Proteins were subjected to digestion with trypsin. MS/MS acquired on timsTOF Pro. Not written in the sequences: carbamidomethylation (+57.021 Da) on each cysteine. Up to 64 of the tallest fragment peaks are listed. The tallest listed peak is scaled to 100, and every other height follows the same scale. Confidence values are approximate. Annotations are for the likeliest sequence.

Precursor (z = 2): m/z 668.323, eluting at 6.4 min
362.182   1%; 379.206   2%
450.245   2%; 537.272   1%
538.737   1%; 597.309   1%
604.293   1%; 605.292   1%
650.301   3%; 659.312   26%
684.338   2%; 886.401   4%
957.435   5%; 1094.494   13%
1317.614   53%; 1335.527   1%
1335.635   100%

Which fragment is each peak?
597.309: y5, 684.338: y6, 886.401: y8, 957.435: y9, 1094.494: y10, 604.293: y11 2+, 379.206: b3, 450.245: b4, 537.272: b5, 362.182: b3-NH3, 659.312: precursor-H2O 2+, 1335.635: precursor

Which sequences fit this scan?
{"QLHASDSHGVER": 0.99}

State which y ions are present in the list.
y5, y6, y8, y9, y10 and y11.

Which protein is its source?
AsmA-like C-terminal domain-containing protein (Amuc_1639, B2UM15), residues 3 to 14.

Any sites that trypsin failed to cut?
None were missed.